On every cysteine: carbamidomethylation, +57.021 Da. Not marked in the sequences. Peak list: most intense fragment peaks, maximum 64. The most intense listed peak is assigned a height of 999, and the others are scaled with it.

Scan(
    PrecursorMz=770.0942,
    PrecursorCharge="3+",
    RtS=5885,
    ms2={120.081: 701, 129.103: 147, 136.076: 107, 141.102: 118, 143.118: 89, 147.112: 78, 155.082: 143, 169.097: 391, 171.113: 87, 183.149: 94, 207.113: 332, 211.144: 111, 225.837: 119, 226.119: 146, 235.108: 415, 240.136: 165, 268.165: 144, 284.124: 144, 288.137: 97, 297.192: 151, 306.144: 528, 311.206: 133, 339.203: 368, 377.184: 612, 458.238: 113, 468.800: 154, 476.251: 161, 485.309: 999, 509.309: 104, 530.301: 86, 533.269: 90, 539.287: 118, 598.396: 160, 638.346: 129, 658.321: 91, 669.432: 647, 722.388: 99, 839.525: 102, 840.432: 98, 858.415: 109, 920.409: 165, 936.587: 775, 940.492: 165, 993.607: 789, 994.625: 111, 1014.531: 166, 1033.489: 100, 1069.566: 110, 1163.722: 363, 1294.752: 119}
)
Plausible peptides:
1. SFAAVGVDPAVMGIGPAVAIPAAVK: firm, 99%
Mods: none
Chemical formula: C106H174N26O29S
Share of listed intensity explained: 83%
Backbone bonds with an ion: 14 of 24
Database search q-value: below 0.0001
From protein: acetyl-CoA C-acyltransferase (A0A3Q7I392)
Location: 372-396
Species: Solanum lycopersicum
Order taken from the database: S1-F2, V7-V11, G13-I14, A17-V18, P21-V24
Fragment annotation: 120.081: F immonium | 129.103: y1-H2O | 141.102: int PA-CO | 143.118: int AV-CO | 147.112: y1 | 155.082: int GP | 169.097: int PA | 171.113: int AV | 183.149: int IP-CO | 207.113: a2 | 211.144: int IP | 226.119: int GPA | 235.108: b2 | 240.136: int PAA | 268.165: int PAV | 284.124: int DPA | 288.137: b3-H2O | 306.144: b3 | 339.203: int IGPA | 377.184: b4 | 458.238: b5-H2O | 468.800: y10^2 | 476.251: b5 | 485.309: y5 | 533.269: b6 | 598.396: y6 | 669.432: y7 | 839.525: y9 | 936.587: y10 | 993.607: y11 | 1014.531: b11 | 1163.722: y13 | 1294.752: y14

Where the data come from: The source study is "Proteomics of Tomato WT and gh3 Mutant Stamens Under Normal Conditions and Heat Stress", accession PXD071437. Organism(s): Solanum lycopersicum. Proteomes of tomato Micro-Tom wild type and gh3 mutant stamens are compared. Stamens from 10 mm buds were sampled under normal conditions and after 5 days of heat stress. The design tests genotype and heat effects. Sample details: strain: Micro-Tom; material: stamens from 10 mm floral buds. For digestion, trypsin was used. The instrument was Q Exactive.